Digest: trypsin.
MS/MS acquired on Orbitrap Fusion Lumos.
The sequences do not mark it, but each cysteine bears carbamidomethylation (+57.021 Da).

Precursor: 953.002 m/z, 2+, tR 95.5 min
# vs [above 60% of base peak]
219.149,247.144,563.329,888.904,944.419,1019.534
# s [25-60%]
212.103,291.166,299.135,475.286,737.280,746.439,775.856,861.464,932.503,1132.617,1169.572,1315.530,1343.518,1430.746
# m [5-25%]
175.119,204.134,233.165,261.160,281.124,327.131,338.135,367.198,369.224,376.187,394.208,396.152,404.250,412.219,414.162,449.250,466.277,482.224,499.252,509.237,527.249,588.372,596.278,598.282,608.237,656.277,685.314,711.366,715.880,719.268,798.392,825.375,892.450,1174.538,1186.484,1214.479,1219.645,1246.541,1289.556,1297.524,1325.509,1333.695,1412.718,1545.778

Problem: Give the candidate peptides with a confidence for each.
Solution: VFLDPNSLSADGTIALSGK
Confidence in the match: very strong

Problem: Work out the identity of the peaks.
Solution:
m/z 204.13: y2
m/z 219.15: a2
m/z 247.14: b2
m/z 281.12: int. PNS-H2O
m/z 291.17: y3
m/z 299.14: int. PNS
m/z 327.13: int. DPN
m/z 376.19: int. FLD
m/z 404.25: y4
m/z 412.22: int. PNSL
m/z 414.16: int. DPNS
m/z 475.29: y5
m/z 499.25: int. PNSLS
m/z 588.37: y6
m/z 715.88: y15(2+)
m/z 746.44: y8
m/z 861.46: y9
m/z 932.50: y10
m/z 1019.53: y11
m/z 1132.62: y12
m/z 1219.65: y13
m/z 1333.70: y14
m/z 1430.75: y15
m/z 1545.78: y16

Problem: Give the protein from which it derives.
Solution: Peptidase S9A N-terminal domain-containing protein (g.32888, A0A1B6ETM9, Cuerna arida), residues 197 to 215; the same sequence is also encoded elsewhere (other genes: 1).

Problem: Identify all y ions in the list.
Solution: y2, y3, y4, y5, y6, y8, y9, y10, y11, y12, y13, y14, y15 and y16.

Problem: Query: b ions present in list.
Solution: b2.

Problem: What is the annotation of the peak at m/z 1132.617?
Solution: m/z 1132.617 is identified as y12, representing the last 12 residues (LSADGTIALSGK), charge 1+.